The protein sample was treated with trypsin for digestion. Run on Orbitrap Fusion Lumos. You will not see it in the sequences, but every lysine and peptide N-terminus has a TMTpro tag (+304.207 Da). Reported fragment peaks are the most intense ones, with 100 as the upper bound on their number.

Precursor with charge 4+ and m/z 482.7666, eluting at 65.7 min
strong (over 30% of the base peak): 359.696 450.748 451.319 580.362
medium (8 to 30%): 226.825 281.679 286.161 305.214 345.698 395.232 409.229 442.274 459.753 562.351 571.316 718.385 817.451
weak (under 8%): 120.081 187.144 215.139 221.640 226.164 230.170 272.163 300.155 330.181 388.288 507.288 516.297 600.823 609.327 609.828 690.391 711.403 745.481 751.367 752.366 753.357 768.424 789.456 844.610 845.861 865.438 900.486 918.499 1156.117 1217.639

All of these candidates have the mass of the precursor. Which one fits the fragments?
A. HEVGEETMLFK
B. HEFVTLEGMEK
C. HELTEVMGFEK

B, i.e. HEFVTLEGMEK.

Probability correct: 0.99
Peak annotations: {"b_5-H2O++": 450.748, "b_3++": 359.696, "y_1": 451.319, "y_2": 580.362, "b_4++": 409.229, "b_5++": 459.753, "b_2++": 286.161, "b_2": 571.316, "b_3": 718.385, "y_2-H2O": 562.351, "b_4": 817.451, "b_1": 442.274, "y_2-H2O++": 281.679, "intact tag": 305.214, "int(TL-CO)": 187.144, "int(TL)": 215.139, "b_5": 918.499, "b_5-H2O": 900.486, "int(LEG)": 300.155, "b_6++": 516.297, "y_1++": 226.164, "immonium F": 120.081, "b_6-H2O++": 507.288, "a_4": 789.456, "b_1++": 221.640, "a_3": 690.391, "y_4": 768.424, "b_8++": 609.327, "b_8": 1217.639, "y_3": 711.403}